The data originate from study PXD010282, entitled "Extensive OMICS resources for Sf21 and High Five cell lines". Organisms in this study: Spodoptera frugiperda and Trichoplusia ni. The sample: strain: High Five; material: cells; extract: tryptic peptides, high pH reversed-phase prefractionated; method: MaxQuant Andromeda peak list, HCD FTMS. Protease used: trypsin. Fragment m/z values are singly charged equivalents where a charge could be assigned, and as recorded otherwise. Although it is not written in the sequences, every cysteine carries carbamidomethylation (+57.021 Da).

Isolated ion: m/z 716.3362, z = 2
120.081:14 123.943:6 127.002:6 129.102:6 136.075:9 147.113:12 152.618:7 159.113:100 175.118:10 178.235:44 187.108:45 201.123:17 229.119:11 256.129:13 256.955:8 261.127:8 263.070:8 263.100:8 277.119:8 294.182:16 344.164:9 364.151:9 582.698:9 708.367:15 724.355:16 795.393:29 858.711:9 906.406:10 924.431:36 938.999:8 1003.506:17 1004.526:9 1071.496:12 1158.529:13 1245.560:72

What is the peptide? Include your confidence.
SVSSFEASDIDFK, firm, 99%

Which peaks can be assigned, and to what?
imm F at 120.08, y1-H2O at 129.10, y1 at 147.11, a2 at 159.11, b2 at 187.11, int. DI-CO at 201.12, int. DI at 229.12, b3-H2O at 256.13, int. FE at 277.12, y2 at 294.18, int. SFE at 364.15, y6 at 724.36, y7 at 795.39, y8-H2O at 906.41, y8 at 924.43, y9 at 1071.50, y10 at 1158.53, y11 at 1245.56

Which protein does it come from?
Glutathione S-transferase 1-1-like isoform X1 (LOC113497009, A0A7E5VV73, Trichoplusia ni), residues 175 to 187.

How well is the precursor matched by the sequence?
The m/z calculates to 716.3355, so the error is +0.9 ppm.

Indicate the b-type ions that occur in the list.
b2.

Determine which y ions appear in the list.
y1, y2, y6, y7, y8, y9, y10 and y11.